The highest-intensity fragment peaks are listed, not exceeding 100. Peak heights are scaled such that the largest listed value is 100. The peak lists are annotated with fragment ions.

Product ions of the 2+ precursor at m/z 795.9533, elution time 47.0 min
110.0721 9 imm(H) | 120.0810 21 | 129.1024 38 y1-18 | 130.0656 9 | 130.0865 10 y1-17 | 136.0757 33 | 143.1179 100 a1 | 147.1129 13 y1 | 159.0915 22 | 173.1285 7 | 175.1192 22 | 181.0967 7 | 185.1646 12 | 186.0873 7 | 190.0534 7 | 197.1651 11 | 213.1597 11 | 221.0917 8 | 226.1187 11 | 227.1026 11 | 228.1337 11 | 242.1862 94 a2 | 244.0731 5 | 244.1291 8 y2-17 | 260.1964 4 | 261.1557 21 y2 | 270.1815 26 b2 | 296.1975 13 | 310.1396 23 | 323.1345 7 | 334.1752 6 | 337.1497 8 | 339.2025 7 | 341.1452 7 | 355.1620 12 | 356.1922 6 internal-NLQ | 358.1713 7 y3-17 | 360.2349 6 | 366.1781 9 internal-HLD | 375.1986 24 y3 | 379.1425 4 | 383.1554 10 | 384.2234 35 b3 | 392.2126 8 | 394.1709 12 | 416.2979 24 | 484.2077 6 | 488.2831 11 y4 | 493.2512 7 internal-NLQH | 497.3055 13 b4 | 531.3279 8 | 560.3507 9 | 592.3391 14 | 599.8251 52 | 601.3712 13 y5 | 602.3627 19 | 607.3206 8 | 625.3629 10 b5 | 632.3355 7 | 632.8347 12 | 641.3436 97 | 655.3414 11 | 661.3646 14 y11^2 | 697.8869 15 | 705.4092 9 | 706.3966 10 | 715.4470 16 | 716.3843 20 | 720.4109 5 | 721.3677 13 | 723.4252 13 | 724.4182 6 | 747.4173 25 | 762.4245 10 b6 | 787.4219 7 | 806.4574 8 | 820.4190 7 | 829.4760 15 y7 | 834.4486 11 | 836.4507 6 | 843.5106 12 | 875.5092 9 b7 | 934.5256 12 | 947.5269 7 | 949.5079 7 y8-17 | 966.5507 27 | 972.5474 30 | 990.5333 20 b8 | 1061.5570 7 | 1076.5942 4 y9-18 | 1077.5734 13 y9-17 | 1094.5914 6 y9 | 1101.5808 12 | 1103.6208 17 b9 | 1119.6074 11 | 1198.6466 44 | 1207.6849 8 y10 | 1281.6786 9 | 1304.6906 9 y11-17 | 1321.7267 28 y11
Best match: [Carbamidomethyl]-LVNLQHLDLLNNK, 70%
Observed mass: 1589.892 Da

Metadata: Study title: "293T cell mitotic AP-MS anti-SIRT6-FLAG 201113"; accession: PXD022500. organism=Homo sapiens. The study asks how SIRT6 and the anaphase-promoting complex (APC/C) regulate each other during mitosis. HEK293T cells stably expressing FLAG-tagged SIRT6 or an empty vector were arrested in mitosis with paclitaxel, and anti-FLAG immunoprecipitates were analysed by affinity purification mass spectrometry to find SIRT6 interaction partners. Experimental condition: strain: HEK293T; material: cells; treatment: paclitaxel (mitotic arrest); time: mitosis; medium: DMEM with 10% fetal bovine serum; extract: anti-FLAG immunoprecipitation, in-gel digest. The digesting enzyme was trypsin. Fragmentation was carried out by HCD, with Q Exactive HF as the instrument.